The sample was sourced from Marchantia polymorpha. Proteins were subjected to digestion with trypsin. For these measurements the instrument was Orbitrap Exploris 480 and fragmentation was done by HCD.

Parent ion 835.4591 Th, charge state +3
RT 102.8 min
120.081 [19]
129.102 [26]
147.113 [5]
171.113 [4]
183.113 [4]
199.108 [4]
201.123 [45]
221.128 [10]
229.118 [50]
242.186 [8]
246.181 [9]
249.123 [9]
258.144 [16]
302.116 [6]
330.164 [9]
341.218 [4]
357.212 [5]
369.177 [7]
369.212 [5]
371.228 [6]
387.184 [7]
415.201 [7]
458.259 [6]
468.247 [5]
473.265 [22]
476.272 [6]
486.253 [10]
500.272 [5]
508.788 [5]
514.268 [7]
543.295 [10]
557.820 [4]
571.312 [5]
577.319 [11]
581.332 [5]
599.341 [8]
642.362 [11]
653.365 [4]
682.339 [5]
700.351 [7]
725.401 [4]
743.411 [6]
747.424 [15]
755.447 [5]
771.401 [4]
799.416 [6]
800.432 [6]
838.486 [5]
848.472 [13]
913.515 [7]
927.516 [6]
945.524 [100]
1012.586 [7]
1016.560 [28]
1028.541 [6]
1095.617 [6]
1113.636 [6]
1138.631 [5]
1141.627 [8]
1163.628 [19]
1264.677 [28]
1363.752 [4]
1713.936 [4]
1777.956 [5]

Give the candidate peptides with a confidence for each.
VETGVIKPGM[Oxidation]LVTFAPTGLTTEVK
Estimated probability: 99%

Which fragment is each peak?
{"y(1)": 147.113, "y(2)": 246.181, "y(4)": 476.272, "y(5)": 577.319, "y(7)": 747.424, "y(8)": 848.472, "y(9)": 945.524, "y(9)²⁺": 473.265, "y(10)": 1016.560, "y(10)²⁺": 508.788, "y(11)": 1163.628, "y(12)": 1264.677, "y(13)": 1363.752, "y(22)²⁺": 1138.631, "b(2)": 229.118, "b(3)": 330.164, "b(4)": 387.184, "b(5)": 486.253, "b(6)": 599.341, "b(10)": 1028.541, "b(11)": 1141.627, "b(11)²⁺": 571.312, "y(1)-H2O": 129.102, "y(3)-H2O": 357.212, "y(4)-H2O": 458.259, "y(9)-H2O": 927.516, "y(10)-NH3²⁺": 500.272, "y(17)-CH4SO": 1713.936, "b(4)-H2O": 369.177, "b(5)-H2O": 468.247, "b(6)-H2O": 581.332, "a(2)": 201.123, "a(11)": 1113.636, "internal GL": 171.113, "internal PT": 199.108, "internal TF-CO": 221.128, "internal IK": 242.186, "internal TF": 249.123, "internal TGV": 258.144, "internal PGM[Oxidation]": 302.116, "internal PTGL": 369.212, "internal TGVI": 371.228, "internal PGM[Oxidation]L": 415.201, "internal PGM[Oxidation]LV": 514.268, "F immonium": 120.081}

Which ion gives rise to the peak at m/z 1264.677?
Peak m/z 1264.677 -> y(12): the last 12 residues (TFAPTGLTTEVK), charge 1+.

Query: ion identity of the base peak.
The identity of the m/z 945.524 peak is y(9): the last 9 residues (PTGLTTEVK), charge 1+.